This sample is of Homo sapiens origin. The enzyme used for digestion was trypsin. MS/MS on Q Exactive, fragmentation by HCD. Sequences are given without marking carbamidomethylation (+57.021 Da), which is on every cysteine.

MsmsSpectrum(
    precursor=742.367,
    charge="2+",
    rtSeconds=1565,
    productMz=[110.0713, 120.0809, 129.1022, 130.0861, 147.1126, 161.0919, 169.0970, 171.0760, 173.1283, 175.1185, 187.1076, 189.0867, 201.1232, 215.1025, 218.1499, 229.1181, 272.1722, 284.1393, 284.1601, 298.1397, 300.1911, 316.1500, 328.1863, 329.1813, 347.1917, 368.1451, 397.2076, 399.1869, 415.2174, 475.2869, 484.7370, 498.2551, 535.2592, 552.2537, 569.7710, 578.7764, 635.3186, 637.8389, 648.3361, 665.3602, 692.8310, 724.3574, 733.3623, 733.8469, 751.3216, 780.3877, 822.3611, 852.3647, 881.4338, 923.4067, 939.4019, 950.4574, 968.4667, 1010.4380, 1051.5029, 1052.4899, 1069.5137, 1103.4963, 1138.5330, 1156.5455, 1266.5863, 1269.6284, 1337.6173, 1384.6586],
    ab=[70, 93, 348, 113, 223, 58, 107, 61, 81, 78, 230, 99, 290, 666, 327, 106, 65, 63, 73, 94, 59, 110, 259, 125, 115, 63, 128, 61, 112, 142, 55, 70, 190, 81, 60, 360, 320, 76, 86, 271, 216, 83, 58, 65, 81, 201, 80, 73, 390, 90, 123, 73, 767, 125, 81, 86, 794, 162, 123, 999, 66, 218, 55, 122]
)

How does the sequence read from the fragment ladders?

For the precursor at m/z 742.367 in charge state 2+, the neutral mass is 1482.719 Da.

y fragments, read from the C-terminus, starting with one water and one proton (19.018):
y1 147.1126: +128.0948 = K
y2 218.1499: +71.0373 = A
y3 347.1917: +129.0418 = E
y4 475.2869: +128.0952 = K
y5 665.3602: +190.0733 = W(+3.99)
y6 780.3877: +115.0275 = D
y7 881.4338: +101.0461 = T
y8 968.4667: +87.0329 = S
y9 1069.5137: +101.0470 = T
y10 1156.5455: +87.0318 = S
y11 1269.6284: +113.0829 = L/I
y12 1384.6586: +115.0302 = D
Difference between MH+ and the last y ion: 99.07 = V

b fragments, read from the N-terminus, starting with one proton (1.007):
b2 215.1025: +214.0952 = a gap consistent with D + V
b3 328.1863: +113.0838 = L/I
b4 415.2174: +87.0311 = S
b ion 1266.5863: +851.3689 = a gap (residues unknown)
b ion 1337.6173: +71.0310 = A
Subtracting water and the last b ion from MH+: 128.10 = K

With a calculated mass of 1482.720 Da, VDLSTSTDW[Trp->Kynurenin]KEAK is the matched peptide. The mass differences alone cannot distinguish L from I.

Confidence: 0.90
Peak assignments: y1-H2O (129.1022) | y1-NH3 (130.0861) | y1 (147.1126) | int. ST-CO (161.0919) | int. ST-H2O (171.0760) | a2 (187.1076) | int. ST (189.0867) | y2-NH3 (201.1232) | b2 (215.1025) | y2 (218.1499) | int. DL (229.1181) | int. DLS-H2O (298.1397) | a3 (300.1911) | int. DLS (316.1500) | b3 (328.1863) | y3-H2O (329.1813) | y3 (347.1917) | b4-H2O (397.2076) | b4 (415.2174) | y4 (475.2869) | y8 2+ (484.7370) | b5-H2O (498.2551) | y9 2+ (535.2592) | y10-H2O 2+ (569.7710) | y10 2+ (578.7764) | y11 2+ (635.3186) | y5-NH3 (648.3361) | y5 (665.3602) | y12 2+ (692.8310) | p-H2O 2+ (733.3623) | p-NH3 2+ (733.8469) | y6 (780.3877) | y7 (881.4338) | y8-H2O (950.4574) | y8 (968.4667) | y9-H2O (1051.5029) | y9-NH3 (1052.4899) | y9 (1069.5137) | y10-H2O (1138.5330) | y10 (1156.5455) | b11 (1266.5863) | y11 (1269.6284) | b12 (1337.6173) | y12 (1384.6586)